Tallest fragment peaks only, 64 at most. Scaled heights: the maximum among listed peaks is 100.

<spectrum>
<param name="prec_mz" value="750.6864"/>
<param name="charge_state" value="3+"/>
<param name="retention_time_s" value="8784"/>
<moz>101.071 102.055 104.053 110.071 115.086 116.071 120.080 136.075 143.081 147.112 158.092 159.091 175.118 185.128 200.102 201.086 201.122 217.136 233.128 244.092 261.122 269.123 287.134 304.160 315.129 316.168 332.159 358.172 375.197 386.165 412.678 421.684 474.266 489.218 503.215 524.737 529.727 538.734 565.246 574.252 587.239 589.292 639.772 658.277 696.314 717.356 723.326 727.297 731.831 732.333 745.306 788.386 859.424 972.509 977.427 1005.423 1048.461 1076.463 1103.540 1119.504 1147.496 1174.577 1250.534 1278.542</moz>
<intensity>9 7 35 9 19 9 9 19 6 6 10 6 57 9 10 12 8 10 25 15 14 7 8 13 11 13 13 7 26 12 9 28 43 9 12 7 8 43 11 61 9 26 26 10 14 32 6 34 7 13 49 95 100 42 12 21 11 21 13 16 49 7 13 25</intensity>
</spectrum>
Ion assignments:
m/z 175.118: y1 +R
m/z 304.160: y2 +E
m/z 375.197: y3 +A
m/z 474.266: y4 +V
m/z 589.292: y5 +D
m/z 717.356: y6 +Q
m/z 788.386: y7 +A
m/z 859.424: y8 +A
m/z 972.509: y9 +L
m/z 1103.540: y10 +M
m/z 1174.577: y11 +A
m/z 587.239: b5
m/z 658.277: b6 +A
m/z 745.306: b7 +S
m/z 421.684: b8(2+) +P
m/z 1005.423: b9 +Y
m/z 503.215: b9(2+)
m/z 1076.463: b10 +A
m/z 538.734: b10(2+)
m/z 1147.496: b11 +A
m/z 574.252: b11(2+)
m/z 1278.542: b12 +M
m/z 639.772: b12(2+)
m/z 696.314: b13(2+) +L
m/z 731.831: b14(2+) +A
m/z 158.092: y1-NH3
m/z 287.134: y2-NH3
m/z 358.172: y3-NH3
m/z 727.297: b7-H2O
m/z 412.678: b8-H2O(2+)
m/z 529.727: b10-H2O(2+)
m/z 565.246: b11-H2O(2+)
m/z 723.326: b14-NH3(2+)
m/z 977.427: a9
m/z 1048.461: a10
m/z 1119.504: a11
m/z 1250.534: a12
m/z 115.086: AA-CO internal
m/z 143.081: AA internal
m/z 185.128: LA internal
m/z 200.102: AQ internal
m/z 201.086: EA internal
m/z 233.128: PY-CO internal
m/z 244.092: QD internal
m/z 261.122: PY internal
m/z 315.129: AQD internal
m/z 316.168: AML internal
m/z 332.159: PYA internal
m/z 386.165: AAQD internal
m/z 101.071: imm. Q
m/z 102.055: imm. E
m/z 104.053: imm. M
m/z 136.075: imm. Y
Best hit: ADRDEASPYAAMLAAQDVAER - secure, 99%
PTMs: none; Error: -0.4 ppm; Intensity explained: 93%; Precursor neutral mass: 2249.037 Da

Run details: Derived from Brugia malayi. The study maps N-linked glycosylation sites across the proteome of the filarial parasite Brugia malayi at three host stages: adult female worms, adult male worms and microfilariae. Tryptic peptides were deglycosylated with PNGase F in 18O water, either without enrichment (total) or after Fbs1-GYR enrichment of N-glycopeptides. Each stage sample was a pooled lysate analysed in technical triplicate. Sample details: material: whole worms; time: adult male; treatment: PNGase F deglycosylation in 18O water; extract: total tryptic peptides (no enrichment). The digesting enzyme was trypsin. The peptides were measured on Q Exactive.